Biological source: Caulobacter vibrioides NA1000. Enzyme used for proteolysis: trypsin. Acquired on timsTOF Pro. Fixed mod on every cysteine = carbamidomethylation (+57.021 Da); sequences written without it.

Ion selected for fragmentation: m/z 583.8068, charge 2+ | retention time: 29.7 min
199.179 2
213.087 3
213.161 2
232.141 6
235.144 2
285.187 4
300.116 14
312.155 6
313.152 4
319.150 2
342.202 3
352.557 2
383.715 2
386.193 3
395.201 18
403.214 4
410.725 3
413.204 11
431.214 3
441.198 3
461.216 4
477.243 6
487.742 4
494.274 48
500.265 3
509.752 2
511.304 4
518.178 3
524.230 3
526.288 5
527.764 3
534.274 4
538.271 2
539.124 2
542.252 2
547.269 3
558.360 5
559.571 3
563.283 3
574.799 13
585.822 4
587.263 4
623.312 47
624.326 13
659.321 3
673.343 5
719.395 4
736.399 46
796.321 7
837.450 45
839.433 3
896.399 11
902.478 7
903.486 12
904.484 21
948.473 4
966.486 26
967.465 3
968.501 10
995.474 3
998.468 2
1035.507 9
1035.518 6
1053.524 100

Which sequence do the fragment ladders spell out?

With m/z 583.8068 and charge 2+, the precursor has a neutral mass of 1165.599 Da.

For the y series, read from the C-terminus and start from water plus a proton (19.018):
y2 232.141: +213.123 = perhaps G + R, or N + V (order unknown)
y3 395.201: +163.060 = Y
y4 494.274: +99.073 = V
y5 623.312: +129.038 = E
y6 736.399: +113.087 = L/I
y7 837.450: +101.051 = T
y8 966.486: +129.036 = E
y9 1053.524: +87.038 = S
Last y ion to whole peptide (MH+): 113.08 = L/I

From the N-terminus, the b series, with one proton (1.007) as its origin:
b(n) 431.214: +430.207 = unidentified residues
b(n) 673.343: +242.129 = perhaps E + L/I, or K + N (order unknown)

Combined: LSETLEVY(213.123 Da). These steps give only the mass of each gap. Each L may be isoleucine.

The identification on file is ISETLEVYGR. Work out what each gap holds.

GR weighs 213.123, for the gap of 213.123.
Total: 1165.598 Da calculated, 1165.599 Da from the precursor.

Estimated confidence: 99%
Identified fragments: y2 at 232.141, y3 at 395.201, y4 at 494.274, y5 at 623.312, y5^2 at 312.155, y6 at 736.399, y7 at 837.450, y8 at 966.486, y9 at 1053.524, b4 at 431.214, b6 at 673.343, y4-NH3 at 477.243, y8-H2O at 948.473, y9-H2O at 1035.507, b4-H2O at 413.204, b5-H2O at 526.288, parent-H2O^2 at 574.799, internal-LEV at 342.202